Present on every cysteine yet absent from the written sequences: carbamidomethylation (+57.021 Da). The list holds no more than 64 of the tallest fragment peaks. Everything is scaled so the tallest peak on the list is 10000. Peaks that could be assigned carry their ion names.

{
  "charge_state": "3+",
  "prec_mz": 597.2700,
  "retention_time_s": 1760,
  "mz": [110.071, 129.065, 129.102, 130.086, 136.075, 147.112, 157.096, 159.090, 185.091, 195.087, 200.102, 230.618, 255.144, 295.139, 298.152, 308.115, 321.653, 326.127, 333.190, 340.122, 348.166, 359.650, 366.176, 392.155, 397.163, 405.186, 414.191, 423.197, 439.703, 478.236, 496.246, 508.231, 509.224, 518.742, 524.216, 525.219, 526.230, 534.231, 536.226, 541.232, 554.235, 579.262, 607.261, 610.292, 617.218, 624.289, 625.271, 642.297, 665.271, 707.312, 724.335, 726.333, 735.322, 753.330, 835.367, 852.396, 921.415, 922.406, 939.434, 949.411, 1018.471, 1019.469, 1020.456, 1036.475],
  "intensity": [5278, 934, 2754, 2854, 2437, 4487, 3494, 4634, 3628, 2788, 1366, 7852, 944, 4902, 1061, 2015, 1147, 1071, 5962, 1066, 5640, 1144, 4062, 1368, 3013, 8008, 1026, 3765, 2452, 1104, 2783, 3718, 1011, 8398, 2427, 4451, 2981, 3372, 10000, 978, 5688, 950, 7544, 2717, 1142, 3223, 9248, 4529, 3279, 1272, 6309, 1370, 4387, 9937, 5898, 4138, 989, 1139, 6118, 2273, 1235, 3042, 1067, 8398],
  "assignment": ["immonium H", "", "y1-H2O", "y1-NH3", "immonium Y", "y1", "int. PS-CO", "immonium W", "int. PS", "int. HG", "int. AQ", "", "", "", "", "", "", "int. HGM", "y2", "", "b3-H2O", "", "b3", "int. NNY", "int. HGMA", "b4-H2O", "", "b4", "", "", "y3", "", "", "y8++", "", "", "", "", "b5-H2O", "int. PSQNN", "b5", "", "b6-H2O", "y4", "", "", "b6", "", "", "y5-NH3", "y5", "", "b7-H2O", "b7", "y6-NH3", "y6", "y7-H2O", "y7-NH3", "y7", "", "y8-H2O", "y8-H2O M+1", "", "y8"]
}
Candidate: EVHGMAQPSQNNYWK selected as M+1 [fairly confident, 90%]
Mods: none | Intensity explained: 73% | Protein: Stromal cell-derived factor 2 (SDF2, Q99470) | Protein's organism: Homo sapiens | Observed mass: 1788.788 Da (M+1 peak)

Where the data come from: In terms of species, the sample is from Homo sapiens. The peptides come from proteins digested with trypsin. Peptides were fragmented with HCD.